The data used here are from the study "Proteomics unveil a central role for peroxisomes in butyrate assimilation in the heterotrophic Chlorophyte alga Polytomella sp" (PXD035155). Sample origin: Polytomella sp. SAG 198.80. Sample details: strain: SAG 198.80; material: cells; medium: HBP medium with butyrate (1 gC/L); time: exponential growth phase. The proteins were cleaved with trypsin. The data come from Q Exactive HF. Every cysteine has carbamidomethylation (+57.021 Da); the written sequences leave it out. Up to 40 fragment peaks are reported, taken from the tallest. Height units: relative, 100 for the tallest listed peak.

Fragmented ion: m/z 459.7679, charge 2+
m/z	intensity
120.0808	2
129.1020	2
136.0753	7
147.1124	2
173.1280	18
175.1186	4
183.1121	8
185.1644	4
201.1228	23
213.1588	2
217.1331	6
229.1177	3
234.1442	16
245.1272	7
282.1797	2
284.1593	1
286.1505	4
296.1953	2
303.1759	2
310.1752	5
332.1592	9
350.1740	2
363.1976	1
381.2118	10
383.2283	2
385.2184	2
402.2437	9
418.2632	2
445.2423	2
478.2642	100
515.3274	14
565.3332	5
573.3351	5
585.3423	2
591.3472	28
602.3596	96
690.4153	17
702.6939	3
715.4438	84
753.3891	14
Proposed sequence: EVVLPFSK
ID confidence: near certain, 99%
Other contenders: none
Modified residues: none; Share of listed intensity explained: 46%; Bond coverage: 6 of 7; Source protein: Carbamoyl phosphate synthase arginine-specific large chain, chloroplastic (PPAR00522_LOCUS9383, A0A7S0YCQ4); Order taken from the database: E1-V2
Assigned peaks:
120.0808	2	imm. F
129.1020	2	y1-H2O
136.0753	7	unassigned
147.1124	2	y1
173.1280	18	unassigned
175.1186	4	unassigned
183.1121	8	unassigned
185.1644	4	int VL-CO
201.1228	23	a2
213.1588	2	int VL
217.1331	6	int PF-CO
229.1177	3	b2
234.1442	16	y2
245.1272	7	int PF
282.1797	2	unassigned
284.1593	1	unassigned
286.1505	4	unassigned
296.1953	2	unassigned
303.1759	2	unassigned
310.1752	5	b3-H2O
332.1592	9	int PFS
350.1740	2	unassigned
363.1976	1	y3-H2O
381.2118	10	y3
383.2283	2	unassigned
385.2184	2	unassigned
402.2437	9	unassigned
418.2632	2	unassigned
445.2423	2	int LPFS
478.2642	100	y4
515.3274	14	unassigned
565.3332	5	unassigned
573.3351	5	y5-H2O
585.3423	2	unassigned
591.3472	28	y5
602.3596	96	unassigned
690.4153	17	y6
702.6939	3	unassigned
715.4438	84	unassigned
753.3891	14	unassigned